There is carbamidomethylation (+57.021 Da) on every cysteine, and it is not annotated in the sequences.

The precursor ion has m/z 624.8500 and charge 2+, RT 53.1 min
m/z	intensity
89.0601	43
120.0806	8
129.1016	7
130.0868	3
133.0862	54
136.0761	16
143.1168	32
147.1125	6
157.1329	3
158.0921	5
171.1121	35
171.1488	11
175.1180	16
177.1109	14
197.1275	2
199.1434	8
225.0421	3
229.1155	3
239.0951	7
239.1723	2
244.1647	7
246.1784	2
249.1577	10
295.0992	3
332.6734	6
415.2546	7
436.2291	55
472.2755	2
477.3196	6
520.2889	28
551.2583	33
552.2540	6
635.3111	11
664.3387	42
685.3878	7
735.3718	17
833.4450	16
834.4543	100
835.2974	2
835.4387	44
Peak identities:
175.12  y1 +R
436.23  y4 +GFG
551.26  y5 +N[+0.9840]
664.34  y6 +I
332.67  y6^2
735.37  y7 +A
158.09  y1-NH3
120.08  Imm-F
Sequence: MIRIAIN[+0.9840]GFGR
Probability: 98%
Calculated monoisotopic mass: 1247.6809 Da
Precursor error: +3.7 ppm
Explained intensity: 27%
Cleavages seen: 5 of 10
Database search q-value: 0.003

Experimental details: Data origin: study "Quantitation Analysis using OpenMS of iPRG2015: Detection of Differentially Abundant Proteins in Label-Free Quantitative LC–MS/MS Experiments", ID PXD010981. In terms of species, the sample is from Saccharomyces cerevisiae. Benchmark study testing how statistical analysis affects the detection of differentially abundant proteins in label-free LC-MS/MS. Four samples with a constant yeast tryptic digest background were spiked with six proteins at different known amounts, and each sample was analysed in three acquisitions. This project holds the OpenMS analysis exported to mzTab. Conditions of this sample: strain: S288c (ATCC 204508); material: tryptic digest of whole cells with spiked-in protein digests; spike-in mixture: sample 1. The proteins underwent trypsin digestion. The fragmentation method was HCD, and the measurements were made on Q Exactive.